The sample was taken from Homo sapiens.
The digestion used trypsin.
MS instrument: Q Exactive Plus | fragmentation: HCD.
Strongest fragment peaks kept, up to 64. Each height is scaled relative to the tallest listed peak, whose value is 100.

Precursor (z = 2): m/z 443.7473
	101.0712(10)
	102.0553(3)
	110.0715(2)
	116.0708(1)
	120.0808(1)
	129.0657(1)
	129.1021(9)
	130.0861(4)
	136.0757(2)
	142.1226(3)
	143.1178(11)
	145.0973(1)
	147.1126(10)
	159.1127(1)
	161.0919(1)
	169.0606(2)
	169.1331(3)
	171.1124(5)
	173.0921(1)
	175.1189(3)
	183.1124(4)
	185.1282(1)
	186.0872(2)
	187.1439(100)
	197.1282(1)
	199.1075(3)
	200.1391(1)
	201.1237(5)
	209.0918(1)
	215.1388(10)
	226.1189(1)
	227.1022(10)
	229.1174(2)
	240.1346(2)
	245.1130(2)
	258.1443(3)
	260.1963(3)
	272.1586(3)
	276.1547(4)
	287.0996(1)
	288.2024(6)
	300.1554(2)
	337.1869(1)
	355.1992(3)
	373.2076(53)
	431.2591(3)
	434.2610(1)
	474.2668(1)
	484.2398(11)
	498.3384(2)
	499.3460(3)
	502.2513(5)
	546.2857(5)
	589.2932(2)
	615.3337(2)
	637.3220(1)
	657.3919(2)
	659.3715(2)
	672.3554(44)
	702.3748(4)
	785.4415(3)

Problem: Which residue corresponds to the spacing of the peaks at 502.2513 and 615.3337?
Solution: Taking the difference yields 113.0824, in agreement with leucine or isoleucine (L/I), residue mass 113.0841.

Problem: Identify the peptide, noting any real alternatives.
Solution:
  TLGIEPEK [99%]

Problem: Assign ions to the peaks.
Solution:
* 102.06 = Imm-E
* 129.10 = y1-18
* 130.09 = y1-17
* 143.12 = int LG-28
* 147.11 = y1
* 171.11 = int LG
* 187.14 = a2
* 197.13 = b2-18
* 199.11 = int EP-28
* 209.09 = int EP-18
* 215.14 = b2
* 227.10 = int EP
* 258.14 = y2-18
* 272.16 = b3
* 276.15 = y2
* 300.16 = int GIE
* 355.20 = y3-18
* 373.21 = y3
* 484.24 = y4-18
* 502.25 = y4
* 615.33 = y5
* 672.36 = y6
* 785.44 = y7

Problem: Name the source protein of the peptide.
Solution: THUMP domain-containing protein 1 (THUMPD1, Q9NXG2), residues 132 to 139.

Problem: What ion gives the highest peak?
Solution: The peak at m/z 187.1439 is the ion a2, which here means the first 2 residues (TL), charge 1+, minus CO.